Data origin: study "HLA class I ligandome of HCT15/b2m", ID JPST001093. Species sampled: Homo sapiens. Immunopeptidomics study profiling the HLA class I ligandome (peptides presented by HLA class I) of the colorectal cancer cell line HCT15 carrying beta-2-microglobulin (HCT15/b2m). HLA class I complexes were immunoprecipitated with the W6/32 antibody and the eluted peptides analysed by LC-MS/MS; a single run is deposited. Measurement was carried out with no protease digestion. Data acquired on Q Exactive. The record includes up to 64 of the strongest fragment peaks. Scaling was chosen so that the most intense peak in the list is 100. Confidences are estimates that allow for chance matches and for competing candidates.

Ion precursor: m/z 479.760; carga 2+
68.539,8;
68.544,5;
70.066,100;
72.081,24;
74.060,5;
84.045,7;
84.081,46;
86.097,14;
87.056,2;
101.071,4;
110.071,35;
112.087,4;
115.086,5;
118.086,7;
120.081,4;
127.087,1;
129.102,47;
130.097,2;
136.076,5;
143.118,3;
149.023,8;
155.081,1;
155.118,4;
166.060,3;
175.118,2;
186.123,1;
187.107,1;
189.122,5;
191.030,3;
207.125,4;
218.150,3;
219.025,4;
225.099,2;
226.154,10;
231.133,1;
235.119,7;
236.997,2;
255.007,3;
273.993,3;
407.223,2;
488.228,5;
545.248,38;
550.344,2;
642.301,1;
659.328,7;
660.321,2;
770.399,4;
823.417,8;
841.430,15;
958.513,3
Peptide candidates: {"RVCEGPKAV": "99%"}
Modified residues: none
Cleavages seen: 5 of 8
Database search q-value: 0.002
From protein: Cold shock domain-containing protein E1 (CSDE1, O75534)
Location: 737-745
Species: Homo sapiens
Observed mass: 957.505 Da
Order not fixed by the main ion series: R1-E4
Ions assigned: 70.066 (Imm-P) | 72.081 (Imm-V) | 84.045 (Imm-E-H2O) | 84.081 (Imm-K-NH3) | 112.087 (Imm-R-NH3) | 118.086 (y1) | 127.087 (int. GP-CO) | 155.081 (int. GP) | 189.122 (y2) | 226.154 (int. PK) | 488.228 (b4) | 545.248 (b5) | 642.301 (b6) | 770.399 (b7) | 823.417 (b8-H2O) | 841.430 (b8) | 958.513 (prec)